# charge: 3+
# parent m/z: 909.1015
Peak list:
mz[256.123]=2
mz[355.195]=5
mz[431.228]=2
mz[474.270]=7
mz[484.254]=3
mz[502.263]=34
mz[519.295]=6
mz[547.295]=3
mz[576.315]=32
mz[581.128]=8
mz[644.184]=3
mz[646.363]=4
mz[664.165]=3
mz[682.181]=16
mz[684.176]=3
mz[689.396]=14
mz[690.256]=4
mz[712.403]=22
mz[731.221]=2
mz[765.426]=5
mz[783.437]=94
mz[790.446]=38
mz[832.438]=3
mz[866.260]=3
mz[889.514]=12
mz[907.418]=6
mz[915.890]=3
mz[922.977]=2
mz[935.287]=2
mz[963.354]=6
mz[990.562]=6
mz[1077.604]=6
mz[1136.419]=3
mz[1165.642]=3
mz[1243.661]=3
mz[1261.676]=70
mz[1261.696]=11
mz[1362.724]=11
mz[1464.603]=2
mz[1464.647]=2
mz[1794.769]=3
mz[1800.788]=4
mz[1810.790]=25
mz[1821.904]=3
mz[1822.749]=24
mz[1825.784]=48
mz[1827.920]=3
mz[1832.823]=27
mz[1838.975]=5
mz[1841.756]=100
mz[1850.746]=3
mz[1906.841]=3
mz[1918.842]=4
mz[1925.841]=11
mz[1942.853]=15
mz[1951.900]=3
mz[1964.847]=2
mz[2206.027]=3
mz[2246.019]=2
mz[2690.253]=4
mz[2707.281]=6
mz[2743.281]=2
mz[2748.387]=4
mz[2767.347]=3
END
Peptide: APSVFPLAPC[Trioxidation]C[Carbamidomethyl]GDTPSSTVTLGC[Carbamidomethyl]LVK (strong, 85%) or anything else (very weak, 15%)
Theoretical neutral mass: 2724.2809 Da; Precursor error: +0.7 ppm; Observed mass: 2724.283 Da
Fragment matches: 355.195 b4 | 431.228 PSVF internal | 474.270 a5 | 484.254 b5-H2O | 502.263 b5 | 519.295 y4 | 576.315 y5 | 581.128 PC[Trioxidation]C[Carbamidomethyl]GD internal | 682.181 PC[Trioxidation]C[Carbamidomethyl]GDT internal | 689.396 y6 | 690.256 PLAPC[Trioxidation]C[Carbamidomethyl] internal | 712.403 b7 | 765.426 b8-H2O | 783.437 b8 | 790.446 y7 | 889.514 y8 | 990.562 y9 | 1243.661 y12-H2O | 1261.676 y12 | 1362.724 y13 | 1464.603 b14 | 1942.853 y18 | 2206.027 y21-H2O

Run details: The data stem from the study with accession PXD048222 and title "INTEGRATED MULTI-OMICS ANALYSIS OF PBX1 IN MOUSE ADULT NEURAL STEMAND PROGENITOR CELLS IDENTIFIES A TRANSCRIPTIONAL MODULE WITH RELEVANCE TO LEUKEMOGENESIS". The specimen is from Mus musculus. Peptides were generated by digestion with trypsin. Spectra were acquired on timsTOF Pro 2. Fragment peaks have been charge-reduced to 1+ wherever their charge could be determined.